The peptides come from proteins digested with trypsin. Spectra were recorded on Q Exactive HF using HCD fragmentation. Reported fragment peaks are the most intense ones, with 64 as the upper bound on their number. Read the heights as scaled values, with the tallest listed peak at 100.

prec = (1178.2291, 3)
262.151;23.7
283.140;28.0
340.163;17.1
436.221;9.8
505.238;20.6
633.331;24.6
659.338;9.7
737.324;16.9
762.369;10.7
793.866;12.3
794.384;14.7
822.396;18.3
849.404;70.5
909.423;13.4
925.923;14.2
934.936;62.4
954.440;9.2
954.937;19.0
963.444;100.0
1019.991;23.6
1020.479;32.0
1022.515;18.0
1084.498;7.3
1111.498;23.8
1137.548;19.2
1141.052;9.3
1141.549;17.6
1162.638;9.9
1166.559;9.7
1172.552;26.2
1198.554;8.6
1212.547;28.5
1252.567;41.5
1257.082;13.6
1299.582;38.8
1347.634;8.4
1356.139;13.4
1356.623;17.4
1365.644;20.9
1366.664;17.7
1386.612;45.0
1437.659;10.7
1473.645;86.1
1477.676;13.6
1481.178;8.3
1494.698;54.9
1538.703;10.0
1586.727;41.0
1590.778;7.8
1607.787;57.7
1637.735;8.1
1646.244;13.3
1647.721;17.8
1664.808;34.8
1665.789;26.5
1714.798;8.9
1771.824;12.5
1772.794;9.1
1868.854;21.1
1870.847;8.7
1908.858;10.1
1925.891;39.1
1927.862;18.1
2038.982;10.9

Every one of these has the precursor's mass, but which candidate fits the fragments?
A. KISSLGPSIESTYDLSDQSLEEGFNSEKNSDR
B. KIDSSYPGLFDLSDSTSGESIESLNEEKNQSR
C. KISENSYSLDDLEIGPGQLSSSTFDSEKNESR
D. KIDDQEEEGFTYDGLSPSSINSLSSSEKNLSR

KISENSYSLDDLEIGPGQLSSSTFDSEKNESR, candidate C.

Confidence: 99%
Fragment ions: {"262.151": "y2", "283.140": "internal PGQ", "340.163": "internal GPGQ", "505.238": "y4", "633.331": "y5", "659.338": "b6", "737.324": "y13^2+", "762.369": "y6", "793.866": "y14^2+", "822.396": "b7", "849.404": "y7", "909.423": "b8", "925.923": "y17-18^2+", "934.936": "y17^2+", "954.440": "y18-18^2+", "954.937": "y18-17^2+", "963.444": "y18^2+", "1019.991": "y19^2+", "1022.515": "b9", "1084.498": "y20^2+", "1111.498": "y9", "1137.548": "b10", "1141.052": "y21^2+", "1141.549": "y21^2+ isotope", "1172.552": "precursor-17^3+", "1198.554": "y22^2+", "1212.547": "y10", "1252.567": "b11", "1299.582": "y11", "1347.634": "b12-18", "1356.139": "y25^2+", "1365.644": "b12", "1386.612": "y12", "1437.659": "y26^2+", "1473.645": "y13", "1477.676": "b13-17", "1481.178": "y27^2+", "1494.698": "b13", "1586.727": "y14", "1590.778": "b14-17", "1607.787": "b14", "1637.735": "y30-17^2+", "1646.244": "y30^2+", "1664.808": "b15", "1714.798": "y15", "1771.824": "y16", "1868.854": "y17", "1908.858": "y18-17", "1925.891": "y18", "2038.982": "y19"}